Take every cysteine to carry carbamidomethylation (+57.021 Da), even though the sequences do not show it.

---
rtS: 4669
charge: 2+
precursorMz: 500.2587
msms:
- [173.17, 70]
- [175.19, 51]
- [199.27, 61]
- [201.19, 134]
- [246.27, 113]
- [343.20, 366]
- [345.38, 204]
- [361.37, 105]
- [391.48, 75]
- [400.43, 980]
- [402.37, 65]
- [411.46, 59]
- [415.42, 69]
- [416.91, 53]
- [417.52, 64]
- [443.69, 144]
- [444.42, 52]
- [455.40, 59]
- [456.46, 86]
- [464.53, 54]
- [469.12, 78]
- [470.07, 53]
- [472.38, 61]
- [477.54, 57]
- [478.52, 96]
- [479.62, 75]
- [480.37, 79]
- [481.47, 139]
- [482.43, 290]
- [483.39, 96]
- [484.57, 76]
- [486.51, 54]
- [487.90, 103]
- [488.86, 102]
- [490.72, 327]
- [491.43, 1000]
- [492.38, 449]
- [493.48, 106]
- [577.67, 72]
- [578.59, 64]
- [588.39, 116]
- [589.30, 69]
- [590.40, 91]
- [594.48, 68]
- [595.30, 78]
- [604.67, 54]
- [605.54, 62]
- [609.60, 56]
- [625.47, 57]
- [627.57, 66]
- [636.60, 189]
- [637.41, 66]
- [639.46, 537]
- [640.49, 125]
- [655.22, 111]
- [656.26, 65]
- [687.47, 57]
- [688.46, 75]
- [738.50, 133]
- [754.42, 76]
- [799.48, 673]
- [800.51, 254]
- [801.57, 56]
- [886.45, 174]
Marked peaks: a2 (173.17); y1 (175.19); b2 (201.19); y2 (246.27); b3-H2O (343.20); y3 (345.38); b3 (361.37); y6^2 (400.43); parent-H2O^2 (491.43); y4 (492.38); y4 iso1 (493.48); y5 (639.46); y5 iso1 (640.49); b5 (655.22); b6 (754.42); y6 (799.48); y6 iso1 (800.51); y7 (886.45)
Candidate: LSCFFVAR
Confidence: near certain, 99%
Molecular formula: C46H70N12O11S; Calculated mass: 998.5008 Da; Bond coverage: 7 of 7; Precursor neutral mass: 998.503 Da

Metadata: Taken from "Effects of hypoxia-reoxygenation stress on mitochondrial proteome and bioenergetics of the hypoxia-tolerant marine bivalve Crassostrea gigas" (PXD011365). Organism: Magallana gigas. Sample conditions: material: gill mitochondria; extract: phosphoprotein-enriched mitochondrial proteins. Proteins were proteolysed with trypsin. Precursors were fragmented using CID. Fragment tolerance: 0.5 m/z.